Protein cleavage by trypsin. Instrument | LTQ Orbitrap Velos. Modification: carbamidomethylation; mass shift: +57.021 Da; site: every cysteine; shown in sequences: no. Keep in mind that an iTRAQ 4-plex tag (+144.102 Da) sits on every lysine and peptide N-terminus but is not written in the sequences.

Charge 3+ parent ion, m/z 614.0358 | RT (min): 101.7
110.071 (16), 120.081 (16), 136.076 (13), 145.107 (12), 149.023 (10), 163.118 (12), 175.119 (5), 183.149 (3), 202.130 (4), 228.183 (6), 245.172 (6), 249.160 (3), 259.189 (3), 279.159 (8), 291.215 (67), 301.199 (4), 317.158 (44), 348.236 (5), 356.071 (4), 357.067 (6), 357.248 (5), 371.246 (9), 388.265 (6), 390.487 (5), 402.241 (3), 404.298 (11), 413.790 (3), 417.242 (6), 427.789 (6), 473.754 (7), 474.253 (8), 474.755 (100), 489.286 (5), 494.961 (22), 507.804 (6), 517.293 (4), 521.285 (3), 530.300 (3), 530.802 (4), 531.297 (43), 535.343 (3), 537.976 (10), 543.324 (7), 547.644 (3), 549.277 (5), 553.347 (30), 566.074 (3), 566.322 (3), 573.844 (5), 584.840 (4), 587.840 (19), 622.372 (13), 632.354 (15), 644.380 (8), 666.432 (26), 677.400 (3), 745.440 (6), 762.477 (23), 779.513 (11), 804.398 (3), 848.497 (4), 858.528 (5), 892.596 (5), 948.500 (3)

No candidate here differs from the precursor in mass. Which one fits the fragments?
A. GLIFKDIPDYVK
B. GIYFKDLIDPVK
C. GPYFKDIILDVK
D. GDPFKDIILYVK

The answer is D. Totals of matched b and y ions: 4 for A, 3 for B, 2 for C and 14 for D.

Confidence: 99%
Annotated peaks: 120.08 [imm. F] | 136.08 [imm. Y] | 202.13 [b1] | 291.22 [y1] | 317.16 [b2] | 417.24 [b5(2+)] | 474.76 [b6(2+)] | 531.30 [b7(2+)] | 553.35 [y3] | 587.84 [b8(2+)] | 632.35 [internal-DPFK] | 644.38 [b9(2+)] | 666.43 [y4] | 745.44 [internal-PFKDI] | 762.48 [y10(2+)] | 779.51 [y5] | 892.60 [y6] | 948.50 [b6]